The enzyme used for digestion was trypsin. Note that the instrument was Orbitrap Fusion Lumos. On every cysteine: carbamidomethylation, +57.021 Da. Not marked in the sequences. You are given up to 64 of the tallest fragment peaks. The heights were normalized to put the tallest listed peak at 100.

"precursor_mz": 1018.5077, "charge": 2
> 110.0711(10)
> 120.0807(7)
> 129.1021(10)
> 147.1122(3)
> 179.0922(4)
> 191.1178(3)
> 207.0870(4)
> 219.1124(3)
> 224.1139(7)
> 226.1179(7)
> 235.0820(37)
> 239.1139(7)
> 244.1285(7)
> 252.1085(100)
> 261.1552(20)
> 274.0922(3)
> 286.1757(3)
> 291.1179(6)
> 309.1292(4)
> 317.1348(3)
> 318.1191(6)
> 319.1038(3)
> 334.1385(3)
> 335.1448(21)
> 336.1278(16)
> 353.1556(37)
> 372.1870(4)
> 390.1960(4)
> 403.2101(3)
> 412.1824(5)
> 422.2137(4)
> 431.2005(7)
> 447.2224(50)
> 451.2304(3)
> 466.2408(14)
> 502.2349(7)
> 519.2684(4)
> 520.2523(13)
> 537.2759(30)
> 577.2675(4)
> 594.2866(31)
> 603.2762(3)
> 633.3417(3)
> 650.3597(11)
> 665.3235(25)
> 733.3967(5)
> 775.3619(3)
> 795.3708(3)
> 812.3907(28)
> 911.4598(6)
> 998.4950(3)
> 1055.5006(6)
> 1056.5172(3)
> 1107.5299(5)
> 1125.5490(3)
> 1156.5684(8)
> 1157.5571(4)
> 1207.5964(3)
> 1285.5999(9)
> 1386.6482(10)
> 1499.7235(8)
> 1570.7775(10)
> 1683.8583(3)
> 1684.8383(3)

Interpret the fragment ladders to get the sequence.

The precursor m/z of 1018.5077 at charge 2+ translates to a neutral mass of 2035.001 Da.

Here is the y series, read from the C-terminus and starting from water plus a proton (19.018):
y1 147.1122: +128.0944 = K
y2 261.1552: +114.0430 = N
y3 390.1960: +129.0408 = E
y4 447.2224: +57.0264 = G
y5 594.2866: +147.0642 = F
y6 665.3235: +71.0369 = A
y7 812.3907: +147.0672 = F
y8 911.4598: +99.0691 = V
y9 998.4950: +87.0352 = S
y11 1156.5684: +158.0734 = possibly A + S, or G + T (order not shown)
y12 1285.5999: +129.0315 = E
y13 1386.6482: +101.0483 = T
y14 1499.7235: +113.0753 = L/I
y15 1570.7775: +71.0540 = A
y16 1683.8583: +113.0808 = L/I
Beyond the last y ion, up to the whole peptide (MH+): 352.15 = an unresolved gap

b series from the N-terminal end, starting value H+ (1.007):
b2 252.1085: +251.1012 = possibly H + N (order not shown)
b3 353.1556: +101.0471 = T
b4 466.2408: +113.0852 = L/I
b5 537.2759: +71.0351 = A
b6 650.3597: +113.0838 = L/I
b(n) 1125.5490: +475.1893 = an unresolved gap

Reading, N- to C-terminus: [251.1012 Da]TLALTE[158.0734 Da]SVFAFGENK (unresolved stretches are given as masses). I and L are not distinguished.

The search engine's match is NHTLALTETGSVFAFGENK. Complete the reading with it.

NH weighs 251.102, for the gap of 251.1012.
TG weighs 158.069, for the gap of 158.0734.
Peptide mass: 2035.001 Da (calculated).

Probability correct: 0.99
Fragment annotation:
147.1122: y(1) +K
261.1552: y(2) +N
390.1960: y(3) +E
447.2224: y(4) +G
594.2866: y(5) +F
665.3235: y(6) +A
812.3907: y(7) +F
911.4598: y(8) +V
998.4950: y(9) +S
1156.5684: y(11) +TG
1285.5999: y(12) +E
1386.6482: y(13) +T
1499.7235: y(14) +L
1570.7775: y(15) +A
1683.8583: y(16) +L
252.1085: b(2) +NH
353.1556: b(3) +T
466.2408: b(4) +L
537.2759: b(5) +A
650.3597: b(6) +L
1125.5490: b(11)
129.1021: y(1)-H2O
244.1285: y(2)-NH3
372.1870: y(3)-H2O
795.3708: y(7)-NH3
235.0820: b(2)-NH3
335.1448: b(3)-H2O
336.1278: b(3)-NH3
519.2684: b(5)-H2O
520.2523: b(5)-NH3
733.3967: b(7)-H2O
1107.5299: b(11)-H2O
1207.5964: b(12)-NH3
224.1139: a(2)
191.1178: FA-CO internal
219.1124: FA internal
239.1139: HT internal
286.1757: TLA internal
334.1385: FGE internal
110.0711: H immonium
120.0807: F immonium